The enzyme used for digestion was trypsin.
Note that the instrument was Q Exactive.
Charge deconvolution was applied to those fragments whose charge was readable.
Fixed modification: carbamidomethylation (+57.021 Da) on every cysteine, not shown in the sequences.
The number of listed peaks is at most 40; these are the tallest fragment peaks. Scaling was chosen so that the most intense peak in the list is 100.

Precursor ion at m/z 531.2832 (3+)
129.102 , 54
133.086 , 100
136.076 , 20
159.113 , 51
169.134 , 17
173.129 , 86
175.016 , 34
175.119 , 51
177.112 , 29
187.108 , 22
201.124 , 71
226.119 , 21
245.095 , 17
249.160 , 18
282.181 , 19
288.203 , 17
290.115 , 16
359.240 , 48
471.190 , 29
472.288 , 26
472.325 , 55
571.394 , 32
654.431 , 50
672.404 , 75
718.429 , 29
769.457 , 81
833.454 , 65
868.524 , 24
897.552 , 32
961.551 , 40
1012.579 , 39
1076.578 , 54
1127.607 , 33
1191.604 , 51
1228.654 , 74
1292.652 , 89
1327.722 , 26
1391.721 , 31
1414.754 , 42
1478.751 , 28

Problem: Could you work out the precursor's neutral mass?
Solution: The calculation (m/z − 1.00728) × 3 returns 1590.828 Da.

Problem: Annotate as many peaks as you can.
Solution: 175.119 = y1; 288.203 = y2; 359.240 = y3; 472.325 = y4; 571.394 = y5; 718.429 = y6; 833.454 = y7; 961.551 = y8; 1076.578 = y9; 1191.604 = y10; 1292.652 = y11; 1391.721 = y12; 1478.751 = y13; 201.124 = b2; 654.431 = y6-CH4SO; 769.457 = y7-CH4SO; 897.552 = y8-CH4SO; 1012.579 = y9-CH4SO; 1127.607 = y10-CH4SO; 1228.654 = y11-CH4SO; 1327.722 = y12-CH4SO; 1414.754 = y13-CH4SO; 282.181 = b3-H2O; 173.129 = a2; 159.113 = SV-CO internal; 187.108 = SV internal

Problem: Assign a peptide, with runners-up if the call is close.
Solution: LSVTDDKDM(ox)VLALR 0.99